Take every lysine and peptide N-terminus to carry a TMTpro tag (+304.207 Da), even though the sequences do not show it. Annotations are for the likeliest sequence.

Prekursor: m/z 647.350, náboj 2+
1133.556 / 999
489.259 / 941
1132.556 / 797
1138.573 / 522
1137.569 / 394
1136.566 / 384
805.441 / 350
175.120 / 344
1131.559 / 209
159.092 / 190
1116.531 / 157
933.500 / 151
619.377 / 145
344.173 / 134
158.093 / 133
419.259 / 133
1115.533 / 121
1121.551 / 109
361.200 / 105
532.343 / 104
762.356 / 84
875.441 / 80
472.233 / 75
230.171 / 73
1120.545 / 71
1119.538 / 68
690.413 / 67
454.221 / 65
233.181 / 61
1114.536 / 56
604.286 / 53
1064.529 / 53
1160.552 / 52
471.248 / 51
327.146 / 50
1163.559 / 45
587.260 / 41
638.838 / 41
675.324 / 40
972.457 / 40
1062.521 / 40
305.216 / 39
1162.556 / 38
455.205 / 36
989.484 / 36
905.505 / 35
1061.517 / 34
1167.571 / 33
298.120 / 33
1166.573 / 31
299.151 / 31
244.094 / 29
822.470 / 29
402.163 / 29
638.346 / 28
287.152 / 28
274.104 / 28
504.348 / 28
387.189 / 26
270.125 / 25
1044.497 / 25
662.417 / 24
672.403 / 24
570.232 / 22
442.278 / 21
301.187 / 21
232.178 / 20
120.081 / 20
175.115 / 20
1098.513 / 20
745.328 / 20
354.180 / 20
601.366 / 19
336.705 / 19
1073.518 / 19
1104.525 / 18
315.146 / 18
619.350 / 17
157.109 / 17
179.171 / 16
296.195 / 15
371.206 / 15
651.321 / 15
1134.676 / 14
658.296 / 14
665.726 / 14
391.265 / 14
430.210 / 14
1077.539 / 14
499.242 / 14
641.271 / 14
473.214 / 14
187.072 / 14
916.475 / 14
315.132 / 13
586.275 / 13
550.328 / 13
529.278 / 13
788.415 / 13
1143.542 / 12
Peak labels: y1+ 175.120 | y2+ 361.200 | y3+ 489.259 | y4+ 604.286 | y5+ 675.324 | y6+ 762.356 | y7+ 875.441 | b1+ 419.259 | b2+ 532.343 | b3+ 619.377 | b4+ 690.413 | b5+ 805.441 | b6+ 933.500 | y1-H2O+ 157.109 | y1-NH3+ 158.093 | y2-NH3+ 344.173 | y3-H2O+ 471.248 | y3-NH3+ 472.233 | y4-H2O+ 586.275 | y4-NH3+ 587.260 | y5-NH3+ 658.296 | y6-NH3+ 745.328 | b3-H2O+ 601.366 | b4-H2O+ 672.403 | b5-NH3+ 788.415 | b6-NH3+ 916.475 | a1+ 391.265 | a2+ 504.348 | a4+ 662.417 | a6+ 905.505 | precursor-H2O++ 638.346 | precursor-NH3++ 638.838 | internal-SAD 274.104 | internal-ADQ 315.132 | internal-LSAD 387.189 | internal-SADQ 402.163 | Imm-W 159.092 | intact tag 305.216
Peptide: NLSADQWR
Chance of being right: 99%
Theoretical neutral mass: 1292.6798 Da; Bond coverage: 7 of 7; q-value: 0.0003; Precursor neutral mass: 1292.685 Da; Order not fixed by the main ion series: none

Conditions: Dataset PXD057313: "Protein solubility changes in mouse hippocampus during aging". This one is from Mus musculus. Sample conditions: run type: fraction series; material: hippocampus; fraction: 40. Enzyme used for proteolysis: trypsin. Instrument used: Orbitrap Exploris 480. Fragmentation used: HCD.